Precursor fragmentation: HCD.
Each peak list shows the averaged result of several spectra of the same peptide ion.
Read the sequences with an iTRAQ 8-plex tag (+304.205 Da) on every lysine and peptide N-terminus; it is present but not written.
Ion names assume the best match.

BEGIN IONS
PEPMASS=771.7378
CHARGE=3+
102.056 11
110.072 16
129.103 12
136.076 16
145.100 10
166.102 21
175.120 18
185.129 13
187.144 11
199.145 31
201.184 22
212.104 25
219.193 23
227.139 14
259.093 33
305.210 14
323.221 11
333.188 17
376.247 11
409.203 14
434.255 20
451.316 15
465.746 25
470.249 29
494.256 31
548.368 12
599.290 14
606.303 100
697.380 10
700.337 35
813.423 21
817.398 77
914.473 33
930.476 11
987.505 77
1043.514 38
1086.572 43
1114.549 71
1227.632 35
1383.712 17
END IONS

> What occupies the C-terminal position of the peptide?
The residue is arginine (R).

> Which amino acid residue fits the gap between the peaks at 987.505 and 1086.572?
The interval measures 99.067 and matches valine (V), residue mass 99.068.

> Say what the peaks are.
102.06  E immonium
110.07  H immonium
175.12  y1
185.13  internal IA
212.10  internal PN
305.21  cleaved tag
333.19  y3
434.26  b1
470.25  y4
599.29  y5
606.30  b3
700.34  y6
813.42  y7
817.40  b5
914.47  y8
930.48  b6
987.51  b7
1043.51  y9
1086.57  b8
1114.55  y10
1227.63  y11
1383.71  y13

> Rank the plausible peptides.
EGDPNLGVIAETLTEHGTR, 0.99